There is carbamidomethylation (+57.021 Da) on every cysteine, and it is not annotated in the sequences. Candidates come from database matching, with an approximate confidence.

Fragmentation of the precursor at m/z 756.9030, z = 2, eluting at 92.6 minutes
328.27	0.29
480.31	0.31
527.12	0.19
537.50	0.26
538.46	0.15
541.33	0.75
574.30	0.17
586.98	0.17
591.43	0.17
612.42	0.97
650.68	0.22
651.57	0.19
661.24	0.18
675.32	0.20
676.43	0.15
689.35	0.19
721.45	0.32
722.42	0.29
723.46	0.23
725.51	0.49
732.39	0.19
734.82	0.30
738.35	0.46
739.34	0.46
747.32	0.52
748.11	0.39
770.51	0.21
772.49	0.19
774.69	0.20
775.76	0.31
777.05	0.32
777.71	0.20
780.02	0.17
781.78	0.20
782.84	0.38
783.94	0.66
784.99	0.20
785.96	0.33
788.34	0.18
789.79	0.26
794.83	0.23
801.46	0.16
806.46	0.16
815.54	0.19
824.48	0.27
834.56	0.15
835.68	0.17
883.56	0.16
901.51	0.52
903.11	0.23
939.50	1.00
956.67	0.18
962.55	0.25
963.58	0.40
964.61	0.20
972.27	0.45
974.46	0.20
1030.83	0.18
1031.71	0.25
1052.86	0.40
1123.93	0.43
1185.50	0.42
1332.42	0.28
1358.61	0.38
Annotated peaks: 328.27 is y2, 541.33 is y4, 612.42 is y5, 725.51 is y6, 824.48 is y7, 939.50 is y8, 1052.86 is y9, 527.12 is y9(2+), 1123.93 is y10, 574.30 is b6, 689.35 is b7, 788.34 is b8, 901.51 is b9, 1185.50 is b12, 770.51 is b8-H2O, 883.56 is b9-H2O
Suggested sequence: CSAAALDVLANVFR(+6)
Confidence: 99%
Molecular formula: C59[13C]6H107N19O20S; From protein: Transportin-2 (Tnpo2, Q99LG2); Position in protein: 375-388; Precursor neutral mass: 1511.791 Da; Order not shown by the fragments: C1-A4, N11-V12, F13-R14

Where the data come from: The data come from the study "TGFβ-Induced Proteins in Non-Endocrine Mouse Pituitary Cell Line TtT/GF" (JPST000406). Sample origin: Mus musculus. Conditions of this sample: strain: TtT/GF; material: cultured cells; silac mix: vehicle (light) and TGFβ (heavy); fraction: fraction 8. Enzymatic digestion was performed using trypsin. MS/MS acquired on LTQ Orbitrap. Fragments were measured at unit resolution, so match them within 0.5 m/z.